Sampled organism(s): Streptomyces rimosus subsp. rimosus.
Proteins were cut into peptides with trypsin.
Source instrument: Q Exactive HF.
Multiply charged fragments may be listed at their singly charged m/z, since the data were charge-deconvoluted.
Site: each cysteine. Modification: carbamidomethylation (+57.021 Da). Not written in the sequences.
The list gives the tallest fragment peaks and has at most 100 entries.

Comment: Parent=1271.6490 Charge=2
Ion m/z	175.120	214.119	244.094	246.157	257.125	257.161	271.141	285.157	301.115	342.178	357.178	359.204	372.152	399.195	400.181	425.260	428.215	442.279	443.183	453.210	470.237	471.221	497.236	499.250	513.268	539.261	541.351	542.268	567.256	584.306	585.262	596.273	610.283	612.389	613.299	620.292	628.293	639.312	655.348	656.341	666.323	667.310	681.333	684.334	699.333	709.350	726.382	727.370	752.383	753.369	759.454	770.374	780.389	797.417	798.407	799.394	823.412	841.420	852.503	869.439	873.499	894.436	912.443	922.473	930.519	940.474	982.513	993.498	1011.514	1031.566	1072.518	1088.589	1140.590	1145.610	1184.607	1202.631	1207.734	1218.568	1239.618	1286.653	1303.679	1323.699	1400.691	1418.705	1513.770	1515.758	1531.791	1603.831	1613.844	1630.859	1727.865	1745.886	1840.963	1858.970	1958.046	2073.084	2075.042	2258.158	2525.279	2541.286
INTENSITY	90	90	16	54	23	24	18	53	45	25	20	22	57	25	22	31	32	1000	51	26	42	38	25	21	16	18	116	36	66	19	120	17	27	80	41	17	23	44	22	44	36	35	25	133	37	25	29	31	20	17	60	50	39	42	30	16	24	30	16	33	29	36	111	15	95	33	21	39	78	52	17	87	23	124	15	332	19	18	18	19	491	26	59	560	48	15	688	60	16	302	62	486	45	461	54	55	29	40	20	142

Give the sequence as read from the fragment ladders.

The precursor's neutral mass is 2541.283 Da, given m/z 1271.6490 and charge 2+.

Start at 19.018 (water plus a proton) and follow the y series from the C-terminus:
y1 175.120: +156.102 = R
y2 246.157: +71.037 = A
y4 442.279: +196.122 = a mass that would fit P + V
y5 541.351: +99.072 = V
y6 612.389: +71.038 = A
y7 759.454: +147.065 = F
y8 873.499: +114.045 = N
y9 930.519: +57.020 = G
y10 1031.566: +101.047 = T
y11 1088.589: +57.023 = G
y12 1145.610: +57.021 = G
y13 1202.631: +57.021 = G
y14 1303.679: +101.048 = T
y15 1418.705: +115.026 = D
y16 1531.791: +113.086 = L/I
y17 1630.859: +99.068 = V
y18 1745.886: +115.027 = D
y19 1858.970: +113.084 = L/I
y20 1958.046: +99.076 = V
y21 2073.084: +115.038 = D
y23 2258.158: +185.074 = a mass that would fit A + N, or G + Q
How far from the last y ion to MH+? 284.13 = a mass that would fit F + H

b series, N-terminal end first, starting from the mass of a proton (1.007):
b? 214.119: +213.112 = a mass that would fit G + R, or N + V
b? 285.157: +71.038 = A
b? 342.178: +57.021 = G
b? 470.237: +128.059 = Q
b? 585.262: +115.025 = D
b? 684.334: +99.072 = V
b? 797.417: +113.083 = L/I
b? 912.443: +115.026 = D
b? 1011.514: +99.071 = V
b? 1239.618: +228.104 = a mass that would fit D + L/I, or E + V, or M + P, or N + N

Combined: {213.112}AGQDVLDVLDTGGGTGNFAV{196.122}AR. These steps give only the mass of each gap. Leu and Ile weigh the same, so both are written L.

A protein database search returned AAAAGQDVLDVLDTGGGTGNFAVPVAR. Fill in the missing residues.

213.112 = AAA (calculated 213.111)
196.122 = PV (calculated 196.121)
Calculated mass 2541.282 Da; observed 2541.283 Da.

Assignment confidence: very strong, 99%
Ions assigned: y1 at 175.120, y2 at 246.157, y4 at 442.279, y5 at 541.351, y6 at 612.389, y7 at 759.454, y8 at 873.499, y9 at 930.519, y10 at 1031.566, y11 at 1088.589, y12 at 1145.610, y13 at 1202.631, y14 at 1303.679, y15 at 1418.705, y16 at 1531.791, y17 at 1630.859, y18 at 1745.886, y19 at 1858.970, y20 at 1958.046, y21 at 2073.084, y23 at 2258.158, b3 at 214.119, b4 at 285.157, b5 at 342.178, b6 at 470.237, b7 at 585.262, b8 at 684.334, b9 at 797.417, b10 at 912.443, b11 at 1011.514, b13 at 1239.618, y14-NH3 at 1286.653, y15-H2O at 1400.691, y16-H2O at 1513.770, y17-NH3 at 1613.844, y18-H2O at 1727.865, y19-H2O at 1840.963, b6-NH3 at 453.210, b7-H2O at 567.256, b8-H2O at 666.323, b8-NH3 at 667.310, b9-NH3 at 780.389, b10-H2O at 894.436, b11-H2O at 993.498, a4 at 257.161, a8 at 656.341, QD internal at 244.094, AGQ internal at 257.125, AAAG internal at 271.141, GQD internal at 301.115, AGQD internal at 372.152, GQDV internal at 400.181